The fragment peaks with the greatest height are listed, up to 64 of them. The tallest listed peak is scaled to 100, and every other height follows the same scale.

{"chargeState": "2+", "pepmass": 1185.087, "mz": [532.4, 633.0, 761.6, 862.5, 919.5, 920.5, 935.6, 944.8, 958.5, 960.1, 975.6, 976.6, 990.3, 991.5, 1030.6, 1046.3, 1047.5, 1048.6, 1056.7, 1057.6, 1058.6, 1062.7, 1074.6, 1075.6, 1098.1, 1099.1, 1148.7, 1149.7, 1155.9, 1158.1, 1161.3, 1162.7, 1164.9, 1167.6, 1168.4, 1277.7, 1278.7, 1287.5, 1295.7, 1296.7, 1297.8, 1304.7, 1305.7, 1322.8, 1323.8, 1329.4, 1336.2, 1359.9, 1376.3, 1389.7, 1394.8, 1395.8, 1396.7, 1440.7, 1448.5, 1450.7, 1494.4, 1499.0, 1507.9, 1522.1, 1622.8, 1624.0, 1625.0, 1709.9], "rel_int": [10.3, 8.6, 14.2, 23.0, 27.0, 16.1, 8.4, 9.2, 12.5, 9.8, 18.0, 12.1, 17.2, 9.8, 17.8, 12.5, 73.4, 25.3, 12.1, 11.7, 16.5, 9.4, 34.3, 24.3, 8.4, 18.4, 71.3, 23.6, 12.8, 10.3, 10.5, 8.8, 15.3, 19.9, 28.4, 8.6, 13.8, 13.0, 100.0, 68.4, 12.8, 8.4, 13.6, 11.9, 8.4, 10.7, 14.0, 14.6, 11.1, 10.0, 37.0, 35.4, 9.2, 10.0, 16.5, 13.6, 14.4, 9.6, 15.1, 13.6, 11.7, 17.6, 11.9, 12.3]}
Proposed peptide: VNGFELSDIVFTGAGTNDANISK [confident, 99%]
Modifications: none | Formula: C103H161N27O37 | Monoisotopic mass: 2368.1547 Da | Bond coverage: 8 of 22 | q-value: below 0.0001 | Precursor neutral mass: 2368.159 Da | Order taken from the database: V1-L6, D8-I9, G13-A14, G15-D18, A19-K23
Matched peaks:
y5	532.4
b8 or y8	862.5
y9	919.5
y9 isotope	920.5
b9-NH3	958.5
b9	975.6
y11-NH3	1030.6
y11	1047.5
y11 isotope	1048.6
b10-H2O	1056.7
b10	1074.6
b10 isotope	1075.6
y12	1148.7
y12 isotope	1149.7
y13	1295.7
y13 isotope	1296.7
b12-H2O	1304.7
b12-NH3	1305.7
b12	1322.8
b12 isotope	1323.8
y14	1394.8
y14 isotope	1395.8
b14	1450.7
y15 or b15	1507.9
y16	1622.8
y17	1709.9

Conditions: The study's record names Bathymodiolus thermophilus and Bathymodiolus azoricus. Conditions of this sample: material: gill tissue. Peptides were produced with trypsin as the protease. The fragment scans are low resolution (about ±0.5 m/z).